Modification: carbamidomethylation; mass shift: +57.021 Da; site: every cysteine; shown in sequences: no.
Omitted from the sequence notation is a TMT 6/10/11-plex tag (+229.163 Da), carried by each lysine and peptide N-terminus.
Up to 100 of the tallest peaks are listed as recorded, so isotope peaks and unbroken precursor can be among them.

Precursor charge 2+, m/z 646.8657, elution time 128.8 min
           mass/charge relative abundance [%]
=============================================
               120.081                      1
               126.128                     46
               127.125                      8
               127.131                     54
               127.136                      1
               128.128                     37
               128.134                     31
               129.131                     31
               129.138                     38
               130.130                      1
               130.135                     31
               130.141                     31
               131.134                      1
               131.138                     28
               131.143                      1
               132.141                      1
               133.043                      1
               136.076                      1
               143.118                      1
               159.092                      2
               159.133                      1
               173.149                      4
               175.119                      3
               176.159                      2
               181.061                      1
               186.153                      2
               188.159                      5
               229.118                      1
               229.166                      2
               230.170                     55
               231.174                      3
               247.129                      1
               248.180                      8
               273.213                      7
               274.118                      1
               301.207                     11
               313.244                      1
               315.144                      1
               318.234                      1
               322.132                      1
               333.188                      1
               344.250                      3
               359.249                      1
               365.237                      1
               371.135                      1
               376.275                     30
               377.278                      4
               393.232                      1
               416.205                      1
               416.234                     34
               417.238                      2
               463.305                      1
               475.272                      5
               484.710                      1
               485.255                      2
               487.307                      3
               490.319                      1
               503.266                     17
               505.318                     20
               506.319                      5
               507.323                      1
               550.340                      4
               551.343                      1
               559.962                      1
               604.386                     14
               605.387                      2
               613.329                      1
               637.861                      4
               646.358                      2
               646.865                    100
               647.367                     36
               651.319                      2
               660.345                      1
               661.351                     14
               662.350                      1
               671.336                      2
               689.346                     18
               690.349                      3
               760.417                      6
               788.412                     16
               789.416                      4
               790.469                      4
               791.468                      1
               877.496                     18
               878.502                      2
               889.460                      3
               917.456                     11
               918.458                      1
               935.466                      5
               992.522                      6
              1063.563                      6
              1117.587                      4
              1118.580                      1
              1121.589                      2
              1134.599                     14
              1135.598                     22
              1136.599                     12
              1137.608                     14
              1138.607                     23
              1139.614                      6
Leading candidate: ADSWVEK
Est. probability: 0.99
Modifications: only the fixed ones
Formula: C53[13C]8H95N11[15N]2O17
Share of listed intensity explained: 83%
Bond coverage: 6 of 6
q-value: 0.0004
Protein: Cell cycle and apoptosis regulator protein 2 (CCAR2, Q8N163)
Position in protein: 910-916
Order taken from the database: none
Assigned peaks: 126.128 [reporter]; 127.125 [reporter]; 127.131 [reporter]; 127.136 [reporter]; 128.128 [reporter]; 128.134 [reporter]; 129.131 [reporter]; 129.138 [reporter]; 130.130 [reporter]; 130.135 [reporter]; 130.141 [reporter]; 131.134 [reporter]; 131.138 [reporter]; 131.143 [reporter]; 132.141 [reporter isotope]; 159.092 [Imm-W]; 229.118 [VE internal]; 230.170 [intact tag]; 231.174 [intact tag isotope]; 273.213 [a1]; 274.118 [SW internal]; 301.207 [b1]; 359.249 [y1-NH3]; 376.275 [y1]; 377.278 [y1 isotope]; 416.234 [b2]; 417.238 [b2 isotope]; 475.272 [a3]; 485.255 [b3-H2O]; 487.307 [y2-H2O]; 503.266 [b3]; 505.318 [y2]; 506.319 [y2 isotope]; 507.323 [y2 2nd isotope]; 604.386 [y3]; 605.387 [y3 isotope]; 637.861 [precursor-H2O 2+]; 646.865 [precursor 2+]; 647.367 [precursor 2+ isotope]; 661.351 [a4]; 662.350 [a4 isotope]; 671.336 [b4-H2O]; 689.346 [b4]; 690.349 [b4 isotope]; 760.417 [a5]; 788.412 [b5]; 789.416 [b5 isotope]; 790.469 [y4]; 791.468 [y4 isotope]; 877.496 [y5]; 878.502 [y5 isotope]; 889.460 [a6]; 917.456 [b6]; 918.458 [b6 isotope]; 992.522 [y6]

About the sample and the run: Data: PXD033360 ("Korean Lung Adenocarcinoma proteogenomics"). The material is from Homo sapiens. Digestion protease: trypsin. Run on Q Exactive, fragmented with HCD.